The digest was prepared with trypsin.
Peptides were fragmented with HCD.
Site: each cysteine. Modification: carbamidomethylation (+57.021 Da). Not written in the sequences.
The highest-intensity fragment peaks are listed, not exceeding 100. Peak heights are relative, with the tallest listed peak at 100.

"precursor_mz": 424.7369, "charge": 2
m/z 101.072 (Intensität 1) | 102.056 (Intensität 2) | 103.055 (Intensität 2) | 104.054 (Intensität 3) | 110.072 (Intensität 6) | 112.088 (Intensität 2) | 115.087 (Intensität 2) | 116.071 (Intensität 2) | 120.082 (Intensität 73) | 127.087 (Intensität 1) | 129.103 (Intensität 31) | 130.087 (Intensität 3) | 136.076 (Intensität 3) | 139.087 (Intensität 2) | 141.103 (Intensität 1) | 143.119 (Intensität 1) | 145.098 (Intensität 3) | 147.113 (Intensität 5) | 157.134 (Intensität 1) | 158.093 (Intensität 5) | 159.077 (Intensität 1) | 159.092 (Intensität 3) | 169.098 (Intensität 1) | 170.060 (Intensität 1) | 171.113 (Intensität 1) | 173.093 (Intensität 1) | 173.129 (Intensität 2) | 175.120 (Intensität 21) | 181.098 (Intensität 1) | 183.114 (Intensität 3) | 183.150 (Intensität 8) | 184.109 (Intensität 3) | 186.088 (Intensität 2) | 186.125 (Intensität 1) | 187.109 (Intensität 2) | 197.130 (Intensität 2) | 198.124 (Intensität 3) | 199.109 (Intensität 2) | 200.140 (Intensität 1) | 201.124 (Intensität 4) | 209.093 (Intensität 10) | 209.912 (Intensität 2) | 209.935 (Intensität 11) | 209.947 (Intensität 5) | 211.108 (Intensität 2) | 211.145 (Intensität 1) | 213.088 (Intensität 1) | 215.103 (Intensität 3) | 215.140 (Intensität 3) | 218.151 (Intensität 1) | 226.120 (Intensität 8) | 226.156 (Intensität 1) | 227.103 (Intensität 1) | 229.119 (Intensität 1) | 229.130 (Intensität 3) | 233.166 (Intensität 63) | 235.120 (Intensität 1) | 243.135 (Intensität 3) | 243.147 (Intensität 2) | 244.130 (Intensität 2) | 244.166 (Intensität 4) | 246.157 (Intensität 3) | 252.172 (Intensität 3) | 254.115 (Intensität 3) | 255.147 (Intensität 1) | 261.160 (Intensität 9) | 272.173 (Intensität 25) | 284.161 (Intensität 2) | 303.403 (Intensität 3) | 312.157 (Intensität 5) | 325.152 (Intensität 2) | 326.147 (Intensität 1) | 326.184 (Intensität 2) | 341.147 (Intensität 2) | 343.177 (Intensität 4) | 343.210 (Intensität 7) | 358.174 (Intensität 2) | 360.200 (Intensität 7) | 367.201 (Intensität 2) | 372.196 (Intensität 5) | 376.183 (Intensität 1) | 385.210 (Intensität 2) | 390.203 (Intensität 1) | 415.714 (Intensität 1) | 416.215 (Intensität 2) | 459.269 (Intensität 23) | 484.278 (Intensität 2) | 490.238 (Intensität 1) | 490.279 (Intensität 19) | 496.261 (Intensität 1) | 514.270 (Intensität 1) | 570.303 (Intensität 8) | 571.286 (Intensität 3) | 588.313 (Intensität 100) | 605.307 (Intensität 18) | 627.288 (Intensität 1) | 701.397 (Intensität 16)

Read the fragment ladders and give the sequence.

Neutral precursor mass: 847.459 Da, from m/z 424.7369 at charge 2+.

y ladder, read from the C-terminal end, beginning with water plus a proton (19.018):
y1 175.120: +156.102 = R
y2 246.157: +71.037 = A
y3 360.200: +114.043 = N
y4 459.269: +99.069 = V
y5 588.313: +129.044 = E
y6 701.397: +113.084 = L/I
From: last y ion; to: whole peptide (MH+); difference: 147.07 = F

Start at 1.007 (a proton) and follow the b series from the N-terminus:
b2 261.160: +260.153 = a gap (could be F + L/I, in either order)
b3 390.203: +129.043 = E

Match: FIEVNAR, calculated mass 847.455 Da. Telling L from I takes more than these masses.

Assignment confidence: 99%
Assignments:
m/z 102.056: imm(E)
m/z 112.088: imm(R-NH3)
m/z 120.082: imm(F)
m/z 158.093: y1-NH3
m/z 175.120: y1
m/z 186.088: NA internal
m/z 201.124: EV-CO internal
m/z 211.108: EV-H2O internal
m/z 215.140: IE-CO internal
m/z 229.119: EV internal
m/z 229.130: y2-NH3
m/z 233.166: a2
m/z 243.135: IE internal
m/z 246.157: y2
m/z 261.160: b2
m/z 343.177: y3-NH3
m/z 360.200: y3
m/z 372.196: b3-H2O
m/z 390.203: b3
m/z 459.269: y4
m/z 570.303: y5-H2O
m/z 571.286: y5-NH3
m/z 588.313: y5
m/z 701.397: y6